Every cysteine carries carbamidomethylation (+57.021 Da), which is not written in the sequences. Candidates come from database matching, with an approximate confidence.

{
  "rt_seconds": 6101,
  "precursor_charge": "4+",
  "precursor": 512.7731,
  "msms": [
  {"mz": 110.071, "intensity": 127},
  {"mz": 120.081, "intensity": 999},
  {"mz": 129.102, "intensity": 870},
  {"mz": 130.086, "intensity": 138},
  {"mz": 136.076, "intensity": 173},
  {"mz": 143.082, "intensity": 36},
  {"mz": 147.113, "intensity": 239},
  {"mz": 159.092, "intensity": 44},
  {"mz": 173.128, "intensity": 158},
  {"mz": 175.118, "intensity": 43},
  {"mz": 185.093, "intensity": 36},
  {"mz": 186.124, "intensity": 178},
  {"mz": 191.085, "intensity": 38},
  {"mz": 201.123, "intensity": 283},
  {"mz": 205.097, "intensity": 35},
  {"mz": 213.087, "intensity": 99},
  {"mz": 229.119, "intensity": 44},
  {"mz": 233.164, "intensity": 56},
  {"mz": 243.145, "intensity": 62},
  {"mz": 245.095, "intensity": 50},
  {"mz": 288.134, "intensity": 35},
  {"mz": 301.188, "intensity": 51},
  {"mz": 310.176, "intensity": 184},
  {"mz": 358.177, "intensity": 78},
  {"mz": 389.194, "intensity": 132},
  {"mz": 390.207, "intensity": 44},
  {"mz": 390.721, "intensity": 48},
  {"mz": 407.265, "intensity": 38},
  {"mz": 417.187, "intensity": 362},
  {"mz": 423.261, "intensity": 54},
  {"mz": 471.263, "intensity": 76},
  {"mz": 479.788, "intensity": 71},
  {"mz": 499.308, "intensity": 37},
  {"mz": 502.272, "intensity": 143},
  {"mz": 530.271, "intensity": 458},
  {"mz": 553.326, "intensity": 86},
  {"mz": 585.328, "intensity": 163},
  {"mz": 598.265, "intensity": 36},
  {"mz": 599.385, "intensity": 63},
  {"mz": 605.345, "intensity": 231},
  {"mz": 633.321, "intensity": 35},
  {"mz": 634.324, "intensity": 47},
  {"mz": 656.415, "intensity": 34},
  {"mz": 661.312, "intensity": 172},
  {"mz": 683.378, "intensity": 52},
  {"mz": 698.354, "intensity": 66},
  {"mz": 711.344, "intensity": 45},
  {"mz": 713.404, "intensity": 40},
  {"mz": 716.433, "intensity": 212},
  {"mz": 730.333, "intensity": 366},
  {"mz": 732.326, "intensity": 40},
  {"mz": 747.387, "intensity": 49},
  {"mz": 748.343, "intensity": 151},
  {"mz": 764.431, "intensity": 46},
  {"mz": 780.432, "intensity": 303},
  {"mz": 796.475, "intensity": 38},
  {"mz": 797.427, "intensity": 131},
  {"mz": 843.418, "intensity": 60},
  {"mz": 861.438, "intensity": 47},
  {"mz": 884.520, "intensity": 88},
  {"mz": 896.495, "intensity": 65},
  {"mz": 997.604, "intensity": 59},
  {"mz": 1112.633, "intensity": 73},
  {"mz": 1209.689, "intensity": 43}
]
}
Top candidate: EPAHLMSLFGGKPM(ox)IIYK - good
Molecular formula: C95H150N22O24S2
Calculated monoisotopic mass: 2047.0635 Da
Matched intensity: 69%
Bonds covered: 6 of 17
Precursor neutral mass: 2047.063 Da
Assigned peaks:
- 110.071: immonium H
- 120.081: immonium F
- 129.102: y1-H2O
- 130.086: y1-NH3
- 136.076: immonium Y
- 147.113: y1
- 173.128: internal SL-CO
- 186.124: internal GK
- 201.123: internal SL
- 205.097: internal FG
- 243.145: internal GGK
- 245.095: internal PM(ox)
- 310.176: y2
- 358.177: internal PM(ox)I
- 390.721: y6²⁺
- 417.187: b4-H2O
- 423.261: y3
- 471.263: internal PM(ox)II
- 530.271: b5-H2O
- 553.326: y10-CH4SO²⁺
- 585.328: y10²⁺
- 634.324: internal PM(ox)IIY
- 661.312: b6-H2O
- 683.378: y5
- 716.433: y6-CH4SO
- 748.343: b7-H2O
- 780.432: y6

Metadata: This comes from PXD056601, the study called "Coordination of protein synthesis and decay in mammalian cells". Sample species: Mus musculus. The protease here was trypsin. Recorded with HCD fragmentation (instrument: Orbitrap Exploris 480).